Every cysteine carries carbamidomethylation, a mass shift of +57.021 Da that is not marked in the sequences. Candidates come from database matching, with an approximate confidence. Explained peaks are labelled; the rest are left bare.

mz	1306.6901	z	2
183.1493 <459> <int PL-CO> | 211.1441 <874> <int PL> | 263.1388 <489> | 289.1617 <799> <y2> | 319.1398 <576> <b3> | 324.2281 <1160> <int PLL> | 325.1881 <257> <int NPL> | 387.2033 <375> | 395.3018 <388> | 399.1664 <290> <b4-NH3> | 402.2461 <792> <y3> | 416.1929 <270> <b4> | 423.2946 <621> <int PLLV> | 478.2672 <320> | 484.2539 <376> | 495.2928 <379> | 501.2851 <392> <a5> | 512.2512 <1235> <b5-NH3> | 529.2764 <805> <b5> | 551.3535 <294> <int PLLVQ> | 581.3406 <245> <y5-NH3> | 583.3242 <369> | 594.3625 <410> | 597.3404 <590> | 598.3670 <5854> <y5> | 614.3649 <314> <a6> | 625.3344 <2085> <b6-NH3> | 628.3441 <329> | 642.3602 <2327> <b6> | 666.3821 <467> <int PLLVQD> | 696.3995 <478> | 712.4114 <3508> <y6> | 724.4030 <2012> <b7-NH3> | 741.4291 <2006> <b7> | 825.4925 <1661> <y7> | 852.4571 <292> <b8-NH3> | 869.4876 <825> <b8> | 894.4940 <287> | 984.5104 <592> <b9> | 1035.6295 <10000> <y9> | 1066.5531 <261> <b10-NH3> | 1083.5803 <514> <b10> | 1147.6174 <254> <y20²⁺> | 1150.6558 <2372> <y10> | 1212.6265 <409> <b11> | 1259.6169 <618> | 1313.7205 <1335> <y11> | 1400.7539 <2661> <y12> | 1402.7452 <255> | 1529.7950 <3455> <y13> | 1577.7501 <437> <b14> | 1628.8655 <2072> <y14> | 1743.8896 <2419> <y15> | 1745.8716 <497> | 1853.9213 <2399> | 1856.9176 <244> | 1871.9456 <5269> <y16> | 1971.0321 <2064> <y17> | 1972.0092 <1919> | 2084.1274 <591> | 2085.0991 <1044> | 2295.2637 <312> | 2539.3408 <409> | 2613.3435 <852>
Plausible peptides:
* FGNPLLVQDVESYDPILNPVLNR | confident, 99%
Mods: none | Chemical formula: C119H186N30O36 | Calculated monoisotopic mass: 2611.3646 Da | Matched intensity: 82% | Backbone bonds with an ion: 17 of 22 | Order not shown by the fragments: F1-N3, P15-I16, P19-V20, N22-R23

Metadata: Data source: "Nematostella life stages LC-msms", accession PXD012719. The specimen is from Nematostella vectensis. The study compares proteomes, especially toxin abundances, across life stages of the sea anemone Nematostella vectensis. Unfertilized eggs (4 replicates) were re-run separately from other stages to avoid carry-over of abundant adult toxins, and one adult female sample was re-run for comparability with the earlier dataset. The sample was digested using trypsin. Mass spectrometer used: Q Exactive. Where isotope peaks gave a fragment's charge, it was converted to its singly charged m/z.